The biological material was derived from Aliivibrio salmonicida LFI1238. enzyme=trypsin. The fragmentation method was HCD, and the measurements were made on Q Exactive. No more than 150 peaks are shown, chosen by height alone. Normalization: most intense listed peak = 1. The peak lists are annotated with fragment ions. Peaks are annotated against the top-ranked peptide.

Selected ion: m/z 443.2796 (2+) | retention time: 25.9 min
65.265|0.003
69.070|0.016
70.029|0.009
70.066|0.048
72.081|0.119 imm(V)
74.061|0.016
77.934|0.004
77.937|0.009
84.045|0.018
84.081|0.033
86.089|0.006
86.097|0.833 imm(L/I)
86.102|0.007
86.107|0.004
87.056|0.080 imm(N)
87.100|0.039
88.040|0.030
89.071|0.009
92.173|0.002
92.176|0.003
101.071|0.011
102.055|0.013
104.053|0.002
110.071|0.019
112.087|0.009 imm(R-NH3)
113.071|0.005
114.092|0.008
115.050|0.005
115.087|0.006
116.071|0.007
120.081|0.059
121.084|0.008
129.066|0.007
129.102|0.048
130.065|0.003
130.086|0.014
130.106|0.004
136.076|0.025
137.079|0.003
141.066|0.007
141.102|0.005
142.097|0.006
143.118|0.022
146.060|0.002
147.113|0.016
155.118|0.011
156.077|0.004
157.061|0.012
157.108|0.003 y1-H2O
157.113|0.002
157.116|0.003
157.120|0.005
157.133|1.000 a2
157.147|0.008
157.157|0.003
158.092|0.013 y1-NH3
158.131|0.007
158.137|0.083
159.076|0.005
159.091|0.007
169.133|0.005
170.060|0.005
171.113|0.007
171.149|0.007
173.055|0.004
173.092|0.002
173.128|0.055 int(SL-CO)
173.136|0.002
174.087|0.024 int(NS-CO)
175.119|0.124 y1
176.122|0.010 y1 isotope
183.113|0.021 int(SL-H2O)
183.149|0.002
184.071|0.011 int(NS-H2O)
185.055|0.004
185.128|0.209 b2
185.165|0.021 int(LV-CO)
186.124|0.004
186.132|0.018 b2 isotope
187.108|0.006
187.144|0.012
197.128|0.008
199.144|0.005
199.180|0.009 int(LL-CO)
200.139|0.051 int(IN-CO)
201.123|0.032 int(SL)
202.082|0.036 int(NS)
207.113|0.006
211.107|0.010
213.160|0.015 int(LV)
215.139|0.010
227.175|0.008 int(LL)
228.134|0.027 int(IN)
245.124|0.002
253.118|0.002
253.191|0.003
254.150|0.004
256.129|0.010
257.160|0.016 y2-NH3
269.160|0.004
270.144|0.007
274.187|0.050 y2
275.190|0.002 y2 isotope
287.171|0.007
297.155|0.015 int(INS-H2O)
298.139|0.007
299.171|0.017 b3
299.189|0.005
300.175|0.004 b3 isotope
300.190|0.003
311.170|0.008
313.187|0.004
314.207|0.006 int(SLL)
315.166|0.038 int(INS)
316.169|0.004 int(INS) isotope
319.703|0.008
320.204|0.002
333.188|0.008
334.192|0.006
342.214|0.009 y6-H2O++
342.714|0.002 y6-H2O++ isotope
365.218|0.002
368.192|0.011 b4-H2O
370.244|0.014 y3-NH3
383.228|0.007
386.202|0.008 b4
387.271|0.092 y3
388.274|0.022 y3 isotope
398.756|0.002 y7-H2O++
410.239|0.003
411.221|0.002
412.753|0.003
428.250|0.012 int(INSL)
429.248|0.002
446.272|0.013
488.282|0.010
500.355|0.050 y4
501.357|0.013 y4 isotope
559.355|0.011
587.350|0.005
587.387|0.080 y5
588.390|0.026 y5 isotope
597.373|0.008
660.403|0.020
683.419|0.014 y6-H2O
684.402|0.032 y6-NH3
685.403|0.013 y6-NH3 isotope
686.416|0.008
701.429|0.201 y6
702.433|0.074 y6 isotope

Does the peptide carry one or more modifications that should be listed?
Modifications to report: none.

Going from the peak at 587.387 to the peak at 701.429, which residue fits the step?
The spacing comes out at 114.042. That corresponds to asparagine (N), residue mass 114.043.

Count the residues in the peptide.
Peptide length = 8 residues.

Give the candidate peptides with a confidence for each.
AINSLLVR
ID confidence: very strong
Other possibilities: -

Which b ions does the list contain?
b2, b3 and b4.

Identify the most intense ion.
m/z 157.133 corresponds to a2, i.e. the first 2 residues (AI), charge 1+, minus CO.

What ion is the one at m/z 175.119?
The annotation at m/z 175.119 is y1, which stands for the last residue (R), charge 1+.

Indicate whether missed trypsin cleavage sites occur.
No.